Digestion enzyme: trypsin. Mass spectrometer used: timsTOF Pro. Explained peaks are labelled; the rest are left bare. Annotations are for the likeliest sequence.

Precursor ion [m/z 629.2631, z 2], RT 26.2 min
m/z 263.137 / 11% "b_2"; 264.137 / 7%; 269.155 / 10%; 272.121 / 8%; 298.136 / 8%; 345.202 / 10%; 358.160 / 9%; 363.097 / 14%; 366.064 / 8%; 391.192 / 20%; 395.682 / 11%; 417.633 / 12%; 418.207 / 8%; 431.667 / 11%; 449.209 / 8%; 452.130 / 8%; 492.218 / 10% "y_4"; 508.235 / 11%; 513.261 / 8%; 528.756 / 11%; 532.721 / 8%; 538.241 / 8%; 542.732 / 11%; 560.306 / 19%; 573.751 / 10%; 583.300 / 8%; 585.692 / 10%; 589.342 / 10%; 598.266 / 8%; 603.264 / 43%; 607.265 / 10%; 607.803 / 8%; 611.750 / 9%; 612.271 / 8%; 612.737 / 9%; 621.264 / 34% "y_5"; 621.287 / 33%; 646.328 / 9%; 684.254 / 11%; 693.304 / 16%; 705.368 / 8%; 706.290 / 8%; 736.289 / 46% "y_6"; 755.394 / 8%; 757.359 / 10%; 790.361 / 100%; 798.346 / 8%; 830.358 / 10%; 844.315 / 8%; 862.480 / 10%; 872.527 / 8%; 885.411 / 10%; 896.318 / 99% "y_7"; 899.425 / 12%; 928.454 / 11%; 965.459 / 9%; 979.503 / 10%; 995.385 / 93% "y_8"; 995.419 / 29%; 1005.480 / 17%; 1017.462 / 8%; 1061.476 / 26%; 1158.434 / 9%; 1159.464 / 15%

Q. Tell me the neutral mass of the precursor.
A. By the relation M = (m/z − 1.00728) × 2, M is 1256.512 Da.

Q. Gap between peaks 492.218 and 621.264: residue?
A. They sit 129.046 apart, and that matches glutamate (E) (residue mass 129.043).

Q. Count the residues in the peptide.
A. The peptide has 10 residues.

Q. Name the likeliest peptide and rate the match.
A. VYVC(+57.02)DEGMER
Confidence: firm, 99%

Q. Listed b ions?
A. b2.

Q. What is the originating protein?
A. Gelsolin (gsna, A0A8C9YV36, Sander lucioperca), residues 243 to 252.

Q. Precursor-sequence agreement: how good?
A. The expected m/z is 629.2656, making the error -3.9 ppm.

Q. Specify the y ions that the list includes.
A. y4, y5, y6, y7 and y8.